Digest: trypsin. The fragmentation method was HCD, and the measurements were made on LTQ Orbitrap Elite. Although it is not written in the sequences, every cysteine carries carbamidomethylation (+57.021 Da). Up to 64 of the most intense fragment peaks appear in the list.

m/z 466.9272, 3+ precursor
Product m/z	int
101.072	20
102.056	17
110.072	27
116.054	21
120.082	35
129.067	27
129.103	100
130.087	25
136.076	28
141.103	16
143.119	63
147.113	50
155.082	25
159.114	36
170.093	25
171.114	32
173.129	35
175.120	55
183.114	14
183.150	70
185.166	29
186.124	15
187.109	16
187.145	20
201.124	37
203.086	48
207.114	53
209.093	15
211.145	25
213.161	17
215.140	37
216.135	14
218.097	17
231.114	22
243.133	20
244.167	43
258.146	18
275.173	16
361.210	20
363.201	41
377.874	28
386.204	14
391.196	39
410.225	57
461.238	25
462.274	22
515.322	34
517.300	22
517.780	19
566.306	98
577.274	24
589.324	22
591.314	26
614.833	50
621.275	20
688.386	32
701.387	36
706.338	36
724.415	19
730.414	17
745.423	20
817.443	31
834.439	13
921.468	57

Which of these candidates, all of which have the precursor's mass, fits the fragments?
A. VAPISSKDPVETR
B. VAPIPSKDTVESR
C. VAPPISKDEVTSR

Selected: C, VAPPISKDEVTSR. Totals of matched b and y ions: 4 for A, 10 for B and 12 for C.

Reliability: very high, 99%
Ions assigned: immonium E (102.056) | a2 (143.119) | b2 (171.114) | y1 (175.120) | y3 (363.201) | y10^3+ (377.874) | y11^3+ (410.225) | y8^2+ (461.238) | y4 (462.274) | y9^2+ (517.780) | y10^2+ (566.306) | y5 (591.314) | y11^2+ (614.833) | y6 (706.338) | y7 (834.439) | y8 (921.468)